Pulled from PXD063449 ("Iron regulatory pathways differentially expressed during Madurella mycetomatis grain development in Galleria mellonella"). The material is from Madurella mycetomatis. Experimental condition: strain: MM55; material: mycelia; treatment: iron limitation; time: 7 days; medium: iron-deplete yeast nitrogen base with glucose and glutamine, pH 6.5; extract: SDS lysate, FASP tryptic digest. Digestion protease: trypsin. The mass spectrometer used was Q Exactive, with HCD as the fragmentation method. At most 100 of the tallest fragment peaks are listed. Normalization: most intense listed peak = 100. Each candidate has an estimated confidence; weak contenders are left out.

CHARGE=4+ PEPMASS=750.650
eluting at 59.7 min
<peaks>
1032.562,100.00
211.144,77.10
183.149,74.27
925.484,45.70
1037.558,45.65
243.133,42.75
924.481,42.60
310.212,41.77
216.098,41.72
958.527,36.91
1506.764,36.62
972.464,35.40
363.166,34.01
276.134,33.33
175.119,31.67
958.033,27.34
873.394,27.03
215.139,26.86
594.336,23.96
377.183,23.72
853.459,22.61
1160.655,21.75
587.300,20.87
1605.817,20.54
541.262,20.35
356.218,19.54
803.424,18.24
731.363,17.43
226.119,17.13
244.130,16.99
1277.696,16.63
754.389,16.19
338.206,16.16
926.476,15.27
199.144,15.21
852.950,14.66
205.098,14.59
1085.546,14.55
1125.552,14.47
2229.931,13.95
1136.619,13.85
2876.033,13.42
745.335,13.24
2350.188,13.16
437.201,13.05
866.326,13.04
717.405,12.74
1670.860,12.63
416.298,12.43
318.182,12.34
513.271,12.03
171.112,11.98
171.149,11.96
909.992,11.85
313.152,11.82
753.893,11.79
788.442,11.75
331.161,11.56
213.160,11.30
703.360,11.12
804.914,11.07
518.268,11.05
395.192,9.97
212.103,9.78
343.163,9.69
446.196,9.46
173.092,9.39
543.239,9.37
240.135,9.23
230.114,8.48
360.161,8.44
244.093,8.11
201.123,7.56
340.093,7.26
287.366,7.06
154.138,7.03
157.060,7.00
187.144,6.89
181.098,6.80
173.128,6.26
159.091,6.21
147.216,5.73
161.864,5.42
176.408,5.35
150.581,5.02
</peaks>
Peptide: SDKTPTDQVIPIVVGSSDKPFAWDLKR, 99%
Mods: none; Elemental formula: C135H215N35O42; Explained intensity: 36%; Backbone bonds with an ion: 14 of 26; Measured neutral mass: 2998.571 Da; Residues the ladder does not order: S1-K3, T4-D7, P11-I12, G15-D18, P20-F21, W23-D24, L25-K26
Peaks accounted for: 159.091 (W immonium), 175.119 (y1), 226.119 (int VGS-H2O), 244.130 (int VGS), 310.212 (int VIP), 313.152 (b3-H2O), 331.161 (b3), 343.163 (int DQV), 416.298 (y3), 437.201 (b8++), 541.262 (int PTDQV), 717.405 (y5), 745.335 (b7), 753.893 (y13++), 754.389 (y13++ iso1), 788.442 (y6), 803.424 (y14++), 852.950 (y15++), 873.394 (b8), 958.033 (y17++), 958.527 (y17++ iso1), 972.464 (b9), 1032.562 (y8), 1085.546 (b10), 1160.655 (y9), 1506.764 (y13)